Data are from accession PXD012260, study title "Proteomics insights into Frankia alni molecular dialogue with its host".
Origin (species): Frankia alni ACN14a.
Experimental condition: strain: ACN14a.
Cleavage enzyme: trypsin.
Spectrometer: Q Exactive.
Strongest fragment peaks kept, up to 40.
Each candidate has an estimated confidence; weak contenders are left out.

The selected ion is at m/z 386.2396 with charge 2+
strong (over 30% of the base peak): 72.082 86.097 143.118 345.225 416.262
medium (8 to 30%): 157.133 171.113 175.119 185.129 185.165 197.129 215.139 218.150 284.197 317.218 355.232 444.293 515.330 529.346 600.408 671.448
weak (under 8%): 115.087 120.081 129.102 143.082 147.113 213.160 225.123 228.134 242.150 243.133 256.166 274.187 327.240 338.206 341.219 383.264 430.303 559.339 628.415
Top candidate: ELLAAVR, confident
Modified residues: none
Protein's organism: Frankia alni
Order not shown by the fragments: E1-L2
Peaks accounted for:
175.119  y1
274.187  y2
345.225  y3
416.262  y4
529.346  y5
243.133  b2
225.123  b2-18
338.206  b3-18
215.139  a2
115.087  internal-AA-28
143.082  internal-AA
157.133  internal-LA-28
185.129  internal-LA
242.150  internal-AAV
256.166  internal-LAA
355.232  internal-LAAV
72.082  immonium V
86.097  immonium L/I
Probable co-eluting peptide: VAGLLVAK, 2+, precursor 385.76. Ions: y1 147.113, b2 171.113, y2 218.150, b3 228.134, y3 317.218, b4 341.219, y4 430.303, y6 600.408, y7 671.448